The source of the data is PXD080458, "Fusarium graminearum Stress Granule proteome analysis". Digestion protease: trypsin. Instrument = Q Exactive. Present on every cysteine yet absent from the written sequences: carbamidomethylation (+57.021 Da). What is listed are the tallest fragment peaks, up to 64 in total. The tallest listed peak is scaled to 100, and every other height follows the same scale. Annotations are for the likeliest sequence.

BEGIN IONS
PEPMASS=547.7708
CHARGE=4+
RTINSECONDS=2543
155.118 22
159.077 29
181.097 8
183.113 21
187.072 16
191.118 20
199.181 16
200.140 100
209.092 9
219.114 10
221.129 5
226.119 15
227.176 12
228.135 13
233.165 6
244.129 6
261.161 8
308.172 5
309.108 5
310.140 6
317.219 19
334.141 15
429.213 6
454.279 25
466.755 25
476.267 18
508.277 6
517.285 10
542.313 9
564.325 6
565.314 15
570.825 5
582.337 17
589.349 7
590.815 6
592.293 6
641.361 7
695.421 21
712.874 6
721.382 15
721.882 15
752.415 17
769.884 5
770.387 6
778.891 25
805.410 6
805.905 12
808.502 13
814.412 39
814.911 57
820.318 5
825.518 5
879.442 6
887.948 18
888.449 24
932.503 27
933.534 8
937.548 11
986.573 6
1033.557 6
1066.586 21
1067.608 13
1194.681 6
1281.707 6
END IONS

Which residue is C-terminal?
K = lysine.

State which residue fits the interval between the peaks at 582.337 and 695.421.
gap=113.084; residue=leucine or isoleucine (L/I); residue mass=113.084

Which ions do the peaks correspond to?
y3+: 317.22
y4+: 454.28
y5+: 582.34
y6+: 695.42
y7+: 808.50
y8+: 937.55
y9+: 1066.59
y10+: 1194.68
y11+: 1281.71
y11++: 641.36
y12++: 721.38
y13++: 778.89
y14++: 814.41
y15++: 887.95
y15+++: 592.29
b2+: 228.14
y5-NH3+: 565.31
y12-NH3++: 712.87
y13-H2O++: 769.88
y13-NH3++: 770.39
y14-H2O++: 805.41
y14-NH3++: 805.91
y15-NH3++: 879.44
a2+: 200.14
int(DA-CO): 159.08
int(DA): 187.07
int(AF-CO): 191.12
int(LI-CO): 199.18
int(AF): 219.11
int(LI): 227.18
int(HGL): 308.17
int(DAF): 334.14
y12++ isotope: 721.88
y14++ isotope: 814.91
y15++ isotope: 888.45

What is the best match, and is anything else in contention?
1. NIDAFADCSKEELIQHGLK, confident